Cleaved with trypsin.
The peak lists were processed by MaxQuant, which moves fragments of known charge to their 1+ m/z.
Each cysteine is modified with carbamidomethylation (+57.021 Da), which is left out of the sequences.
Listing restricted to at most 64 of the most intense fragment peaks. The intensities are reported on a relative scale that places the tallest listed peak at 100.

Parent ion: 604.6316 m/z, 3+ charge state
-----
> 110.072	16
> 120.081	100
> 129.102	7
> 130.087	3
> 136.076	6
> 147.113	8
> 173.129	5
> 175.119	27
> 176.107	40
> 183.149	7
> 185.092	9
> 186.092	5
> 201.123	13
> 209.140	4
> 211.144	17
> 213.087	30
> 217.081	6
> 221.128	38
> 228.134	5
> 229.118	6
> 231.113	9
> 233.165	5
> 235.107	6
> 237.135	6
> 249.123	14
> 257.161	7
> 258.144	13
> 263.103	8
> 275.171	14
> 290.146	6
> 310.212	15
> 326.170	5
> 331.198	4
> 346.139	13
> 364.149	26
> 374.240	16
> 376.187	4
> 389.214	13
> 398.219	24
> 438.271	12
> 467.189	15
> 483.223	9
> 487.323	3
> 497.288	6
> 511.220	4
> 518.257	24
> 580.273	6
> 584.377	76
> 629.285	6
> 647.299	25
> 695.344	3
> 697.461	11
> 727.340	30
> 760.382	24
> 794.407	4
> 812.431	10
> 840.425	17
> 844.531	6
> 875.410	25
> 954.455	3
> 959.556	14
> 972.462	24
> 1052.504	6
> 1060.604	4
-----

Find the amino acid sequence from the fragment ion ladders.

From precursor m/z 604.6316 and charge 3+, the neutral mass comes to 1810.873 Da.

The y ions, taken from the C-terminus, build up from water plus a proton (19.018):
y1 175.119: +156.101 = R
y2 290.146: +115.027 = D
y3 389.214: +99.068 = V
y4 518.257: +129.043 = E
y5 647.299: +129.042 = E
y6 760.382: +113.083 = L/I
y7 875.410: +115.028 = D
y8 972.462: +97.052 = P
Difference between MH+ and the last y ion: 839.42 = a gap (residues unknown)

Beginning at a proton (1.007), read the b ions from the N-terminus:
b(n) 398.219: +397.212 = a gap (residues unknown)
b(n) 497.288: +99.069 = V
b(n) 727.340: +230.052 = a mass that would fit D + D
b(n) 840.425: +113.085 = L/I
b(n) 1052.504: +212.079 = a gap that fits D + P (order open)

Result: [397.212]V[230.052]LPDLEEVDR, incomplete where a mass is shown. Read L as L or I.

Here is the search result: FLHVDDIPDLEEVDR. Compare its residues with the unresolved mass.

397.212: FLH, 397.211 by calculation
230.052: DD, 230.054 by calculation
Whole peptide: calculated 1810.874 Da, measured 1810.873.

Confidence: very strong
Identified fragments: 110.072 is imm H | 120.081 is imm F | 175.119 is y1 | 183.149 is IP-28 internal | 185.092 is PD-28 internal | 201.123 is DI-28 internal | 209.140 is HV-28 internal | 211.144 is IP internal | 213.087 is PD internal | 229.118 is DI internal | 233.165 is a2 | 237.135 is HV internal | 290.146 is y2 | 326.170 is DIP internal | 389.214 is y3 | 398.219 is b3 | 467.189 is HVDD internal | 497.288 is b4 | 518.257 is y4 | 629.285 is y5-18 | 647.299 is y5 | 727.340 is b6 | 760.382 is y6 | 812.431 is a7 | 840.425 is b7 | 875.410 is y7 | 954.455 is y8-18 | 972.462 is y8 | 1052.504 is b9